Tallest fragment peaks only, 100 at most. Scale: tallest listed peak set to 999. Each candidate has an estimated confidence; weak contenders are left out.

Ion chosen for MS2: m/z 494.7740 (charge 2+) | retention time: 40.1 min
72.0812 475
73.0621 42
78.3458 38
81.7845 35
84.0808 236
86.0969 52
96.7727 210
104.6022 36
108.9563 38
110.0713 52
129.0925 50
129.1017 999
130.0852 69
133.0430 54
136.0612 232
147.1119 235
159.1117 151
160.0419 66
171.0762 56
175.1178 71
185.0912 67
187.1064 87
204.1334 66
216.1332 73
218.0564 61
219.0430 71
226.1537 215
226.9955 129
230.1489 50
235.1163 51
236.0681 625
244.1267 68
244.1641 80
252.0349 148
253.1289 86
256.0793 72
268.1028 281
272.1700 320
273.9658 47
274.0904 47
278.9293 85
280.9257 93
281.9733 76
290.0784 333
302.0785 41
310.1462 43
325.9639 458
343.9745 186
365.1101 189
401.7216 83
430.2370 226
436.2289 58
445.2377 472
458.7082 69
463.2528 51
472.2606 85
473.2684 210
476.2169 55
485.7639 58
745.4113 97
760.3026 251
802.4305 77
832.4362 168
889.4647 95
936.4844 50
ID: VSGSK[Carbamidomethyl]PTQK (moderate)
Neutral mass: 987.533 Da
Fragment matches:
147.1119	y1
473.2684	y4
745.4113	y6
802.4305	y7
401.7216	y7^2+
889.4647	y8
445.2377	y8^2+
187.1064	b2
244.1267	b3
129.1017	y1-H2O
130.0852	y1-NH3
436.2289	y8-H2O^2+
159.1117	a2
216.1332	a3
485.7639	p-H2O^2+
72.0812	V immonium
84.0808	K-NH3 immonium

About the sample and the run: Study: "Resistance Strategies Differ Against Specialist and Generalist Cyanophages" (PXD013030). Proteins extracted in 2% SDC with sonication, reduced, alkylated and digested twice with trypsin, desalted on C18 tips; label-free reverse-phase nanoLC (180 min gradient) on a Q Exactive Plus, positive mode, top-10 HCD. Recorded for this sample: organism: Synechococcus; treatment: cyanophage infection. Peptides were produced with trypsin as the protease. How were the ions fragmented? By HCD.